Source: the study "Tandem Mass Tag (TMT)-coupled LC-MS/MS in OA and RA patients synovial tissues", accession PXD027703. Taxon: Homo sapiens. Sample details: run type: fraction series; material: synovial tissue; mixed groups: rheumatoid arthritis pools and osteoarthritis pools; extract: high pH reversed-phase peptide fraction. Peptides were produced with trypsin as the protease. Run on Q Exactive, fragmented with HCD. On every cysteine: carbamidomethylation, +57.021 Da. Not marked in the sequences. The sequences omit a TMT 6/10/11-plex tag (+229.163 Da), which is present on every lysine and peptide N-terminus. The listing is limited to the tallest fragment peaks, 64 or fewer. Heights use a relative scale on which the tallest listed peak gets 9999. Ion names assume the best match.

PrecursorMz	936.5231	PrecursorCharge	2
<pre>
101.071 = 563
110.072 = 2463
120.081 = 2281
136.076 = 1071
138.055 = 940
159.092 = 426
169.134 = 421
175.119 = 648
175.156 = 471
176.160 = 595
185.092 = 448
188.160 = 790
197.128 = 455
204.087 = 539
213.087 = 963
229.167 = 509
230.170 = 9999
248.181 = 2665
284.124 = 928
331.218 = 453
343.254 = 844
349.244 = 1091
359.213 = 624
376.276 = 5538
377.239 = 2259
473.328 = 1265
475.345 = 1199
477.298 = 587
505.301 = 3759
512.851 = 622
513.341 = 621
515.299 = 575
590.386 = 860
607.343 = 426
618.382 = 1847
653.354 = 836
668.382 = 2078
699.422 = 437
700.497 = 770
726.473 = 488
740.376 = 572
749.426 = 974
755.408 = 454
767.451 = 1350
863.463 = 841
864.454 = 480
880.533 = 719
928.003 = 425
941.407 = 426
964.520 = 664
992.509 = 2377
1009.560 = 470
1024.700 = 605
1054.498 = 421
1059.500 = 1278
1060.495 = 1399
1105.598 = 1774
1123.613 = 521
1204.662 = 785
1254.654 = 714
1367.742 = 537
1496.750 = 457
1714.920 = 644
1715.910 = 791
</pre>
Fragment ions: 376.276 = y1 +K; 668.382 = y3 +YE; 767.451 = y4 +V; 880.533 = y5 +I; 1123.613 = y7 +NE; 1254.654 = y8 +M; 377.239 = b1 +F; 505.301 = b2 +Q; 618.382 = b3 +I; 749.426 = b4 +M; 863.463 = b5 +N; 992.509 = b6 +E; 1105.598 = b7 +I; 1204.662 = b8 +V; 1367.742 = b9 +Y; 1496.750 = b10 +E; 349.244 = a1; 477.298 = a2; 590.386 = a3; 928.003 = parent-NH3^2+; 101.071 = Imm-Q; 120.081 = Imm-F; 136.076 = Imm-Y; 230.170 = tag ion
Interpretation: FQIMNEIVYEK (0.99)
Modified residues: only the fixed ones | Molecular formula: C81[13C]8H140N16[15N]2O23S | Intensity explained: 59% | Bonds covered: 10 of 10 | Protein: U5 small nuclear ribonucleoprotein 200 kDa helicase (SNRNP200, O75643) | Species: Homo sapiens | Precursor neutral mass: 1871.032 Da | Stretches of unproven order: none